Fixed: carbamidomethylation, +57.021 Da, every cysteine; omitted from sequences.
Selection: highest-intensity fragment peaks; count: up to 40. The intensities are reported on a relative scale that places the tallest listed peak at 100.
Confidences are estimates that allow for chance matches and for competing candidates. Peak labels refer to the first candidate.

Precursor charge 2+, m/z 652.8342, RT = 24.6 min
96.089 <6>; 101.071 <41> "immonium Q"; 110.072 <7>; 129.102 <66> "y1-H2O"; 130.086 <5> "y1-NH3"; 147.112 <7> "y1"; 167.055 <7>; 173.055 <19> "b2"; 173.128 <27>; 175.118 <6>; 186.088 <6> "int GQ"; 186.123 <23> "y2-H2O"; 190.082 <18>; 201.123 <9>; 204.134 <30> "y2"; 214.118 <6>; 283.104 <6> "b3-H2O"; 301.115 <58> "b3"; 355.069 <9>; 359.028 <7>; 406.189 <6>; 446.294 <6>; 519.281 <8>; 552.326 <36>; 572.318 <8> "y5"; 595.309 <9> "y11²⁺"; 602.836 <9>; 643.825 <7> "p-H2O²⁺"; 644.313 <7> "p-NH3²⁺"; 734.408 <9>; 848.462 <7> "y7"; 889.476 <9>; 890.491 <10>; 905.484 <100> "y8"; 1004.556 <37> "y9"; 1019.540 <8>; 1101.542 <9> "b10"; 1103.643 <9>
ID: DGQVGYLRPDGK
Certainty: very high
Other contenders: none
Modified residues: none
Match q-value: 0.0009
Protein's organism: Frankia alni
Measured neutral mass: 1303.654 Da
Stretches of unproven order: Y6-L7, R8-D10

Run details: The biological material was derived from Frankia alni. Experimental condition: strain: ACN14a. Digestion was done with trypsin. MS used: Q Exactive HF.